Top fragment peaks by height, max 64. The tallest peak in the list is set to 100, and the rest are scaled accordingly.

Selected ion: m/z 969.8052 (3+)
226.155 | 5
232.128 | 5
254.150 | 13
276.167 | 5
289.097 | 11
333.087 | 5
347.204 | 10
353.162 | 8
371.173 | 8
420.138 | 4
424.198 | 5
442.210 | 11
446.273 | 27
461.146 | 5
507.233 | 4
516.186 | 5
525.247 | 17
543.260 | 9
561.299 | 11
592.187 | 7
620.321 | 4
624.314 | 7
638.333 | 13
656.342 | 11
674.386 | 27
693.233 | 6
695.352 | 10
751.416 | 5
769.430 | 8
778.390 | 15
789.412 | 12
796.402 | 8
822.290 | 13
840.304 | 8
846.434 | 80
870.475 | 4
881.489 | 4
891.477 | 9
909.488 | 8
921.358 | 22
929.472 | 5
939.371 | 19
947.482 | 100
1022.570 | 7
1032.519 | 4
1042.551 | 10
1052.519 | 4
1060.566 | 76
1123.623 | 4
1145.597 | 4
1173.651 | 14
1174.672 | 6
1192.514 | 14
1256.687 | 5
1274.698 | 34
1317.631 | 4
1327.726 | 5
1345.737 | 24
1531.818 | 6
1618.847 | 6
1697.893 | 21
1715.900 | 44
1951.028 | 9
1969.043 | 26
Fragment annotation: {"y2+": 276.167, "y3+": 347.204, "y4+": 446.273, "y5+": 561.299, "y6+": 674.386, "y7+": 789.412, "y8+": 846.434, "y9+": 947.482, "y10+": 1060.566, "y11+": 1173.651, "y12+": 1274.698, "y13+": 1345.737, "y14+": 1531.818, "y15+": 1618.847, "y16+": 1715.900, "y19+": 1969.043, "b3+": 333.087, "b4+": 461.146, "b5+": 592.187, "b6+": 693.233, "b7+": 840.304, "b8+": 939.371, "b11+": 1192.514, "y9-H2O+": 929.472, "y10-H2O+": 1042.551, "y12-H2O+": 1256.687, "y13-H2O+": 1327.726, "y16-H2O+": 1697.893, "y19-H2O+": 1951.028, "b7-H2O+": 822.290, "b8-H2O+": 921.358, "internal VPG": 254.150, "internal C(+57.02)Q": 289.097, "internal PSW-H2O": 353.162, "internal PSW": 371.173, "internal C(+57.02)QM": 420.138, "internal PSWA": 442.210, "internal PSWAT": 543.260, "internal PGVPSW": 624.314, "internal PSWATL": 656.342}
Likeliest peptide: GDC(+57.02)QMTFVPGVPSWATLLTGDLDVATR [0.99]
Molecular formula: C127H199N33O41S2
Intensity explained: 82%
Bond coverage: 21 of 26
Protein match: 27 kDa antigen Cfp30B (SRIMR7_36310, A0ABY3ZE21)
Residues: 2-28
Protein's organism: Streptomyces rimosus
Residues the ladder does not order: G1-C3, P9-V11, T26-R27

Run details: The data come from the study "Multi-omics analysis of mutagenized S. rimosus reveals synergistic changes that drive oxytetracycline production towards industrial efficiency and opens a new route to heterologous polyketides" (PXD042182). The sample comes from Streptomyces rimosus subsp. rimosus. Sample conditions: material: cells. Protease for the digest: trypsin. The mass spectrometer was Q Exactive HF. Peaks come from MaxQuant's processed lists, in which most multiply charged fragments are given as 1+.